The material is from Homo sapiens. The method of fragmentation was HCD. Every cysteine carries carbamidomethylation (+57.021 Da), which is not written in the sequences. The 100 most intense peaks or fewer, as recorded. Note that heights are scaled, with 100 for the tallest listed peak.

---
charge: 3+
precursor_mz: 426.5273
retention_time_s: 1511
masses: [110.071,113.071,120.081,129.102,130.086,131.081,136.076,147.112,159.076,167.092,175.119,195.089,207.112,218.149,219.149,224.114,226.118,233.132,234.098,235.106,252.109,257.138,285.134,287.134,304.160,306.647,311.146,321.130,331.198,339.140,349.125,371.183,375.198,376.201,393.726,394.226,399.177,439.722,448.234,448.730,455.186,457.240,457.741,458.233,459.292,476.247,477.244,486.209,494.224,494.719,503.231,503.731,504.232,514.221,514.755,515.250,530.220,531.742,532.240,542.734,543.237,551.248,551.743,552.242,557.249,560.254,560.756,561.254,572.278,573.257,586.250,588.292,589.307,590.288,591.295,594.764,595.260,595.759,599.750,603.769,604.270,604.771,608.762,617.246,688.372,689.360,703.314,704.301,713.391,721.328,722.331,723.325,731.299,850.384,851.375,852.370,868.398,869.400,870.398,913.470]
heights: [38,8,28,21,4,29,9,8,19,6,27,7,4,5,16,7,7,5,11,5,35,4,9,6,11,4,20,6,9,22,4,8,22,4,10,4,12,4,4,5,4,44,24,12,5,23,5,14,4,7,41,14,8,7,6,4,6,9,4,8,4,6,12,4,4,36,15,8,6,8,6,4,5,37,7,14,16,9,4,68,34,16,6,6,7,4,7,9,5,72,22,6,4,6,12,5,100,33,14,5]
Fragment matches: 175.119 y1, 304.160 y2, 375.198 y3, 476.247 y4, 590.288 y5, 721.328 y6, 868.398 y7, 503.231 y8 2+, 531.742 y9 2+, 560.254 y10 2+, 603.769 y11 2+, 159.076 b2, 557.249 b6, 287.134 y2-NH3, 458.233 y4-H2O, 572.278 y5-H2O, 573.257 y5-NH3, 703.314 y6-H2O, 704.301 y6-NH3, 850.384 y7-H2O, 851.375 y7-NH3, 494.224 y8-H2O 2+, 494.719 y8-NH3 2+, 551.248 y10-H2O 2+, 551.743 y10-NH3 2+, 594.764 y11-H2O 2+, 595.260 y11-NH3 2+, 131.081 a2, 167.092 int GH-CO, 195.089 int GH, 252.109 int GGH, 257.138 int HF-CO, 285.134 int HF, 339.140 int SGGH, 399.177 int GGHF, 530.220 int HFMN, 110.071 imm(H), 120.081 imm(F), 376.201 y3 13C, 503.731 y8 2+ 13C, 504.232 y8 2+ 13C2, 532.240 y9 2+ 13C, 552.242 y10-NH3 2+ 13C, 560.756 y10 2+ 13C, 561.254 y10 2+ 13C2, 591.295 y5 13C, 595.759 y11-NH3 2+ 13C, 604.270 y11 2+ 13C, 604.771 y11 2+ 13C2, 722.331 y6 13C, 869.400 y7 13C, 870.398 y7 13C2
Leading candidate: ASGGHFMNTAER (99%)
PTMs: none | Formula: C52H80N18O18S | Error: -1.4 ppm | Bonds covered: 11 of 11 | Protein match: Beta-1,3-N-acetylglucosaminyltransferase lunatic fringe (LFNG, Q8NES3) | Protein positions: 273-284 | Protein's organism: Homo sapiens | Measured neutral mass: 1276.560 Da